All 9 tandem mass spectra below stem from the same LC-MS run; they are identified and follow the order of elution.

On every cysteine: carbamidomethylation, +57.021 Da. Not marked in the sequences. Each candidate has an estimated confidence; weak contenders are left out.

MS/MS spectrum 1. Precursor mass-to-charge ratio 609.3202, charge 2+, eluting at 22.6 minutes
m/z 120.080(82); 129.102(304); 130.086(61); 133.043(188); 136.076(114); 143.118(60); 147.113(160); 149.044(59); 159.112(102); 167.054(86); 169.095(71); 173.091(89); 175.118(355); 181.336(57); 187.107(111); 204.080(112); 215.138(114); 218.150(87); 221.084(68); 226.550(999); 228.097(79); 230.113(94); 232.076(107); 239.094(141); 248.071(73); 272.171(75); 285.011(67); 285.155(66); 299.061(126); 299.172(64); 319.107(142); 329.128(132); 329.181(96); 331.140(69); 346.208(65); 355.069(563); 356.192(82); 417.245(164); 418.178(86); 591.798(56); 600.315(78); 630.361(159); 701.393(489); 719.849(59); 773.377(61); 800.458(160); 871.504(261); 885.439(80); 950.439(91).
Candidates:
1) VSCAVANVAQAK	99%
Elemental formula: C50H88N16O17S | Calculated monoisotopic mass: 1216.6234 Da | Error: +2.0 ppm
Explained peaks:
* 147.113 = y1
* 218.150 = y2
* 346.208 = y3
* 417.245 = y4
* 630.361 = y6
* 701.393 = y7
* 800.458 = y8
* 871.504 = y9
* 187.107 = b2
* 418.178 = b4
* 129.102 = y1-H2O
* 130.086 = y1-NH3
* 329.181 = y3-NH3
* 169.095 = b2-H2O
* 329.128 = b3-H2O
* 159.112 = a2
* 600.315 = precursor-H2O++
* 285.155 = int(VAN)
* 299.172 = int(VAQ)
* 319.107 = int(SCA)
* 331.140 = int(CAV)
* 356.192 = int(AVAN)
* 133.043 = imm. C(cam)

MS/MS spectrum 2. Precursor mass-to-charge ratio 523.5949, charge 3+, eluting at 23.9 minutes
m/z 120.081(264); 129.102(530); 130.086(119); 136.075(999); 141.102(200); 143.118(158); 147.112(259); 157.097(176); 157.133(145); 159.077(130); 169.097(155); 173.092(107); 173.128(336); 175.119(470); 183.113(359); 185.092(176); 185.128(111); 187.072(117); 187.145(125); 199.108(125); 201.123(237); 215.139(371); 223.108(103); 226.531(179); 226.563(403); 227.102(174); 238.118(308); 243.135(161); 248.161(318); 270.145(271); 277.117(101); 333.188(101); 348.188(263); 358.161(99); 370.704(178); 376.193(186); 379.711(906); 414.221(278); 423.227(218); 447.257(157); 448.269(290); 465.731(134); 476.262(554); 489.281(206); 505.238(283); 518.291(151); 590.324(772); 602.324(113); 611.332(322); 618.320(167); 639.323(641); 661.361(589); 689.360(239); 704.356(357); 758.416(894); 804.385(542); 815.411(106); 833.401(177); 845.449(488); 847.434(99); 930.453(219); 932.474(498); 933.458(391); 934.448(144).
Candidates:
1) LTTAPYGPEPHETR	85%
Elemental formula: C69H105N19O23 | Calculated monoisotopic mass: 1567.7631 Da | Error: -0.1 ppm
Explained peaks:
* 175.119 = y1
* 639.323 = y5
* 215.139 = b2
* 704.356 = b7
* 930.453 = b9
* 187.145 = a2
* 136.075 = imm. Y
Probable second peptide in the scan: LSSPATLNSR [z=2] - b2 201.123, y3 376.193, y4 489.281, y5 590.324, y6 661.361, y7 758.416, y8 845.449, y9 932.474

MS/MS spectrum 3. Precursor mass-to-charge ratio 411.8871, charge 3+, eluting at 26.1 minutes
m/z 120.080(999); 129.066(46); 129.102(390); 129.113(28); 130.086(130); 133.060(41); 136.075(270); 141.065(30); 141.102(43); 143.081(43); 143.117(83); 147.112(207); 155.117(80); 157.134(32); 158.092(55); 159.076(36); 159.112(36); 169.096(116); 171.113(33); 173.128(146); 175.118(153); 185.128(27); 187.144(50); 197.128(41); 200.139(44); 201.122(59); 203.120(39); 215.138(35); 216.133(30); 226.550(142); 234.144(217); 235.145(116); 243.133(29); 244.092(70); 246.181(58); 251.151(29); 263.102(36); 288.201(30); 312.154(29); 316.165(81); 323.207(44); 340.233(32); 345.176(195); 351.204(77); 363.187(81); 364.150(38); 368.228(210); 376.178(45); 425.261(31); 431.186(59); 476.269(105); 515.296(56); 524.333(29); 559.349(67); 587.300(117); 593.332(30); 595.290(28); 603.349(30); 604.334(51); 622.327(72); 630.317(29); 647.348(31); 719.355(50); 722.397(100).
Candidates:
1) KAPAFDQLESK	99%
Elemental formula: C55H88N14O18 | Calculated monoisotopic mass: 1232.6401 Da | Error: -0.5 ppm
Explained peaks:
* 147.112 = y1
* 234.144 = y2
* 363.187 = y3
* 476.269 = y4
* 604.334 = y5
* 719.355 = y6
* 200.139 = b2
* 368.228 = b4
* 515.296 = b5
* 630.317 = b6
* 129.102 = y1-H2O
* 130.086 = y1-NH3
* 216.133 = y2-H2O
* 345.176 = y3-H2O
* 587.300 = y5-NH3
* 351.204 = b4-NH3
* 340.233 = a4
* 141.102 = int(AP-CO)
* 169.096 = int(AP)
* 215.138 = int(LE-CO)
* 243.133 = int(LE)
* 244.092 = int(DQ)
* 263.102 = int(FD)
* 316.165 = int(PAF)
* 120.080 = imm. F

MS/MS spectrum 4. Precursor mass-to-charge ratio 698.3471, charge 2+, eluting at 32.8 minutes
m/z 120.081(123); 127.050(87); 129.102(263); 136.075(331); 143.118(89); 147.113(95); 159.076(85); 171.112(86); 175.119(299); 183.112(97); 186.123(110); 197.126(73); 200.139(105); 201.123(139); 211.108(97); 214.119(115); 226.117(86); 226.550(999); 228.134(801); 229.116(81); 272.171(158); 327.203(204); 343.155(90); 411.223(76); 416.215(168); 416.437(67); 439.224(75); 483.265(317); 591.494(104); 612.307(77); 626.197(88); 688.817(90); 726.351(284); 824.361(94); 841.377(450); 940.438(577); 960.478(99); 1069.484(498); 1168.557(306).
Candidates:
1) INVEVDNEPNPR	99%
Elemental formula: C58H94N18O22 | Calculated monoisotopic mass: 1394.6790 Da | Error: +0.5 ppm
Explained peaks:
* 175.119 = y1
* 272.171 = y2
* 483.265 = y4
* 612.307 = y5
* 726.351 = y6
* 841.377 = y7
* 940.438 = y8
* 1069.484 = y9
* 1168.557 = y10
* 228.134 = b2
* 327.203 = b3
* 211.108 = b2-NH3
* 200.139 = a2
* 186.123 = int(NV-CO)
* 201.123 = int(VE-CO)
* 214.119 = int(NV)
* 229.116 = int(VE)

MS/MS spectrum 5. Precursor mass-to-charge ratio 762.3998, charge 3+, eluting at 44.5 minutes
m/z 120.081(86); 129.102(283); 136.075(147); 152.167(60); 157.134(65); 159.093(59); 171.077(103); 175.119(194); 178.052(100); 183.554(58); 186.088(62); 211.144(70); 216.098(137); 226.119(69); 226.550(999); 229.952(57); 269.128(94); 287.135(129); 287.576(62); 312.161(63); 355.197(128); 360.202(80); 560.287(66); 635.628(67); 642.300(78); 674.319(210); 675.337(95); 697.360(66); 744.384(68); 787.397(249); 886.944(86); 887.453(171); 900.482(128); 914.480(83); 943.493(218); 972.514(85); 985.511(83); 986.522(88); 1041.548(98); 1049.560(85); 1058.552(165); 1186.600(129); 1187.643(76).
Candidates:
1) QSAILSAEGNKQSAILNAEGQR	99%
Elemental formula: C94H161N31O35 | Calculated monoisotopic mass: 2284.1771 Da | Error: +0.2 ppm
Explained peaks:
* 175.119 = y1
* 360.202 = y3
* 560.287 = y5
* 674.319 = y6
* 787.397 = y7
* 900.482 = y8
* 1058.552 = y10
* 1186.600 = y11
* 886.944 = y17++
* 943.493 = y18++
* 216.098 = b2
* 287.135 = b3
* 1041.548 = y10-NH3
* 269.128 = b3-H2O
* 887.453 = y17++ iso1

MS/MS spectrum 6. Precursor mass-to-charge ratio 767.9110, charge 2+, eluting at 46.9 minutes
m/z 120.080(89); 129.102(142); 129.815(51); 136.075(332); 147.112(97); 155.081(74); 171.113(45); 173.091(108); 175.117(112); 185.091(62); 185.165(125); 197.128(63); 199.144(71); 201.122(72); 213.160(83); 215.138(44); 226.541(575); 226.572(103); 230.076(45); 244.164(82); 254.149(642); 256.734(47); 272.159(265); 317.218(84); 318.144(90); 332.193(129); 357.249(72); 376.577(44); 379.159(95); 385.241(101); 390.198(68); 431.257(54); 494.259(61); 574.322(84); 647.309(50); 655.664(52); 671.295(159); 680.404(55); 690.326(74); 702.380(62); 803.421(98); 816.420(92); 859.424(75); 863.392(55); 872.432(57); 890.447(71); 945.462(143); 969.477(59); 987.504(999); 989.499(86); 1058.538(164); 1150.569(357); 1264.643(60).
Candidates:
1) ATVIYPSTQAADGIK	99%
Elemental formula: C68H111N17O23 | Calculated monoisotopic mass: 1533.8039 Da | Error: +2.3 ppm
Explained peaks:
* 147.112 = y1
* 317.218 = y3
* 574.322 = y6
* 702.380 = y7
* 803.421 = y8
* 890.447 = y9
* 987.504 = y10
* 494.259 = y10++
* 1150.569 = y11
* 173.091 = b2
* 272.159 = b3
* 385.241 = b4
* 129.102 = y1-H2O
* 872.432 = y9-H2O
* 155.081 = b2-H2O
* 254.149 = b3-H2O
* 244.164 = a3
* 357.249 = a4
* 171.113 = int(GI)
* 185.091 = int(PS)
* 185.165 = int(VI-CO)
* 201.122 = int(TV)
* 213.160 = int(VI)
* 136.075 = imm. Y

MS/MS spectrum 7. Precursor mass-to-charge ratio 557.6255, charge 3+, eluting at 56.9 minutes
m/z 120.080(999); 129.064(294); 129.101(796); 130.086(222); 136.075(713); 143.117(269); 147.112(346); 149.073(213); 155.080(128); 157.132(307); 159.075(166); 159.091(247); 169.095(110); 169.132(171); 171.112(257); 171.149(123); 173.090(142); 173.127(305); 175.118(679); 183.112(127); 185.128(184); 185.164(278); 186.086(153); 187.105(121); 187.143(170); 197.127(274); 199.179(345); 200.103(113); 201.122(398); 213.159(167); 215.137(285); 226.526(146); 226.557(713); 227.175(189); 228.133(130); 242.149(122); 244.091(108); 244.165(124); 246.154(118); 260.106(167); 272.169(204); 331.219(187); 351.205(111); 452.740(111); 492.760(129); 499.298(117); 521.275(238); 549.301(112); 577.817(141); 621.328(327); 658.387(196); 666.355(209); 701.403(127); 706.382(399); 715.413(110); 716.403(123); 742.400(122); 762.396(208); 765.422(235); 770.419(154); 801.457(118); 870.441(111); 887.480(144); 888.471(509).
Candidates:
1) MQGLSLGPADLAADRR	99%
Elemental formula: C69H119N23O23S | Calculated monoisotopic mass: 1669.8570 Da | Error: -1.4 ppm
Explained peaks:
* 175.118 = y1
* 331.219 = y2
* 701.403 = y6
* 351.205 = y6++
* 492.760 = y9++
* 521.275 = y10++
* 577.817 = y11++
* 621.328 = y12++
* 706.382 = y14++
* 770.419 = y15++
* 260.106 = b2
* 870.441 = y8-NH3

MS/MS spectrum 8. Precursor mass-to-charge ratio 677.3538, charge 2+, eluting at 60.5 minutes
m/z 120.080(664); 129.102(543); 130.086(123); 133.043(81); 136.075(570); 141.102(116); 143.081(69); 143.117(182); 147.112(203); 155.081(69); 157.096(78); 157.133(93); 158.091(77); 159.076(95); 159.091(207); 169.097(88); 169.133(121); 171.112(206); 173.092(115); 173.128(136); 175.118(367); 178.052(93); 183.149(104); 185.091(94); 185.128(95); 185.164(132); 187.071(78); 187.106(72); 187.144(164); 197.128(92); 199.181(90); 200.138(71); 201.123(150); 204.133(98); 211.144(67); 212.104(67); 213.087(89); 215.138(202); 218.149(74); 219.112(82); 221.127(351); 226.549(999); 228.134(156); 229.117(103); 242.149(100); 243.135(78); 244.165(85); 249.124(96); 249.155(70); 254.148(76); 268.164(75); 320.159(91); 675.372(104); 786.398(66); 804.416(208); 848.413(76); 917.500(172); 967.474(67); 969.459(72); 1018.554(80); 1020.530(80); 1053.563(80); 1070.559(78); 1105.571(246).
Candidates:
1) TFSTLETLTNAR	99%
Elemental formula: C58H96N16O21 | Calculated monoisotopic mass: 1352.6936 Da | Error: -0.4 ppm
Explained peaks:
* 175.118 = y1
* 675.372 = y6
* 804.416 = y7
* 917.500 = y8
* 1018.554 = y9
* 1105.571 = y10
* 249.124 = b2
* 158.091 = y1-NH3
* 786.398 = y7-H2O
* 221.127 = a2
* 120.080 = imm. F

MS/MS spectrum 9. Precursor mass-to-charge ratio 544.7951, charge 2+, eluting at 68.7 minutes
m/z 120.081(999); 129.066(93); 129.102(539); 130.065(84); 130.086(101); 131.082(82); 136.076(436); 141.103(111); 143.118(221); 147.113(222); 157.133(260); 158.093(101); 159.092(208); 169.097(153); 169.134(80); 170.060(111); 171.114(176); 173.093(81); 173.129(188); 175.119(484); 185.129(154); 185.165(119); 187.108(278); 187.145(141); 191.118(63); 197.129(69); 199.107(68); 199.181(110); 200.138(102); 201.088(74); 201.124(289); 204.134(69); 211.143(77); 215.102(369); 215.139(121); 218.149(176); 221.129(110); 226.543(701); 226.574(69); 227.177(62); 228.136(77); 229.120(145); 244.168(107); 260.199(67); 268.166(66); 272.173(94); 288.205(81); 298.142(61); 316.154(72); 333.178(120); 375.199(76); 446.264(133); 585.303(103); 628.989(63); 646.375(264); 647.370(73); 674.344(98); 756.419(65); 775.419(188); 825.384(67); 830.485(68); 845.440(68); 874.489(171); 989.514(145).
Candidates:
1) VDVESILDAK	99%
Elemental formula: C47H81N11O18 | Calculated monoisotopic mass: 1087.5761 Da | Error: -0.4 ppm
Explained peaks:
* 147.113 = y1
* 218.149 = y2
* 333.178 = y3
* 446.264 = y4
* 646.375 = y6
* 775.419 = y7
* 874.489 = y8
* 989.514 = y9
* 215.102 = b2
* 756.419 = b7
* 129.102 = y1-H2O
* 130.086 = y1-NH3
* 200.138 = y2-H2O
* 201.124 = y2-NH3
* 316.154 = y3-NH3
* 187.108 = a2

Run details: Recorded for this sample: material: tomb wall material. The protease here was trypsin. Spectra from Orbitrap Exploris 480.